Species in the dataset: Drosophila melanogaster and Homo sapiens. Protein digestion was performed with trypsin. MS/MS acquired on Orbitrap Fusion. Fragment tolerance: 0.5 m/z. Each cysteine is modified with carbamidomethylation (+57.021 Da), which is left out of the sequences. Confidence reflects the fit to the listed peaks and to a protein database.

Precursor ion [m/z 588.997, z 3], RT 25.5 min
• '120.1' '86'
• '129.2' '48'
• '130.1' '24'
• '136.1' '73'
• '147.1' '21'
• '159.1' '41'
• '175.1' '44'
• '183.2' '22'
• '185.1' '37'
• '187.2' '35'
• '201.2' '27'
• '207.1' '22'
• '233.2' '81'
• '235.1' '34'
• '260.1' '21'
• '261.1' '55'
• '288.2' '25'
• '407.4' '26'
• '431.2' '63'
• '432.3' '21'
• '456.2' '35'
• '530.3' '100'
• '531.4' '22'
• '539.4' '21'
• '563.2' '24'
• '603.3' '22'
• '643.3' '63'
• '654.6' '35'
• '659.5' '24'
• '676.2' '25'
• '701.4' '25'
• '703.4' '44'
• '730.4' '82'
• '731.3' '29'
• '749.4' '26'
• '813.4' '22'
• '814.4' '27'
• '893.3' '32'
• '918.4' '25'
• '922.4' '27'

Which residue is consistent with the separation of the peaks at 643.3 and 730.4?
A gap of 87.1 fits serine (S), residue mass 87.0.

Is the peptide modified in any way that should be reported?
None to report.

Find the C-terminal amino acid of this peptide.
Arginine (R)

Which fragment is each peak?
175.1 is y1 | 431.2 is y3 | 530.3 is y4 | 643.3 is y5 | 730.4 is y6 | 654.6 is y11(2+) | 703.4 is y12(2+) | 261.1 is b2 | 922.4 is b8 | 233.2 is a2 | 120.1 is immonium F | 432.3 is y3 13C | 531.4 is y4 13C | 731.3 is y6 13C

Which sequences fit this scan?
LFVPHDVNLSLVQQR (0.99)

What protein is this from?
Anaphase-promoting complex subunit 4 (APC4, Q95R47, Drosophila melanogaster), residues 510 to 524.

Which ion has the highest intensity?
The peak at m/z 530.3 is the ion y4, which here means the last 4 residues (VQQR), charge 1+.